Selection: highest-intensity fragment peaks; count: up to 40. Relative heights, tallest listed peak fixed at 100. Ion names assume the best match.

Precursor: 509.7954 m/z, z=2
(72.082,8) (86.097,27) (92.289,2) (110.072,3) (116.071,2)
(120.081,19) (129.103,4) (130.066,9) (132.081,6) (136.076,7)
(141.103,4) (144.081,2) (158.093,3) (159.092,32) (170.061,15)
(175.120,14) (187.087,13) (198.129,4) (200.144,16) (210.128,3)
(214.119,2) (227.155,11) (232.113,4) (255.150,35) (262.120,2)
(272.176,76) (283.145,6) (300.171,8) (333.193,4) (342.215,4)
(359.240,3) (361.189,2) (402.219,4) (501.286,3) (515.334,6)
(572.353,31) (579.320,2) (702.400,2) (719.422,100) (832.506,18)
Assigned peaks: 72.08 = immonium V | 86.10 = immonium L/I | 120.08 = immonium F | 158.09 = y1-NH3 | 159.09 = immonium W | 175.12 = y1 | 214.12 = internal GGV | 262.12 = internal FGG | 272.18 = a2 | 300.17 = b2 | 342.22 = y3-NH3 | 359.24 = y3 | 361.19 = internal FGGV | 501.29 = p-NH3^2 | 515.33 = y5 | 572.35 = y6 | 702.40 = y7-NH3 | 719.42 = y7 | 832.51 = y8
Rank 1: WIFGGVLAR
Reliability: very strong
PTMs: none | Calculated monoisotopic mass: 1017.5760 Da | Explained intensity: 70% | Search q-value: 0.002

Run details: Sample origin: Fusarium graminearum. The sample: extract: stress granule-enriched fraction. The peptides result from digestion with trypsin. The experiment used Q Exactive as its mass spectrometer.